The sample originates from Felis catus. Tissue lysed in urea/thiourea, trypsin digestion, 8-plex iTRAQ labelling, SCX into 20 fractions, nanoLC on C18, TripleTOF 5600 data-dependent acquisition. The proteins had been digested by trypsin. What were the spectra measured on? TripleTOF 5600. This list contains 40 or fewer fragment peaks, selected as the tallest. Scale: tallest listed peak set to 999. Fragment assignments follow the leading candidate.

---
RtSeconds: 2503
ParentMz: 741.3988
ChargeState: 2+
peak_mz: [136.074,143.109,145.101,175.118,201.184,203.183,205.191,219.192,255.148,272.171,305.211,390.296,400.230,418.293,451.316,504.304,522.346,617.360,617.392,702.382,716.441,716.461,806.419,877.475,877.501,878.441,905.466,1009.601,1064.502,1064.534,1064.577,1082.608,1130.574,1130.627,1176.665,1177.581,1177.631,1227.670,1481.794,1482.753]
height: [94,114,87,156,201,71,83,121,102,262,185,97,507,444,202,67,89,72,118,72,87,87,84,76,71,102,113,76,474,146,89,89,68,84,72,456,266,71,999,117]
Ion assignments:
175.12	y1 +R
272.17	y2 +P
400.23	y4 +AG
878.44	y8
1064.50	y9 +W
418.29	b1 +[iTRAQ8plex]-I
255.15	y2-NH3
1064.58	b6-H2O
390.30	a1
1481.79	parent
136.07	immonium Y
305.21	whole tag
First choice: [iTRAQ8plex]-IWSLYDAGPR (prob. 99%)
Modified residues: an iTRAQ 8-plex tag on the N-terminus; Elemental formula: C62[13C]7H104N17[15N]O18; Monoisotopic mass: 1480.7981 Da; Explained intensity: 52%; Backbone bonds with an ion: 5 of 9; Taxon: Felis catus; Neutral mass: 1480.783 Da; Stretches of unproven order: S3-D6, A7-G8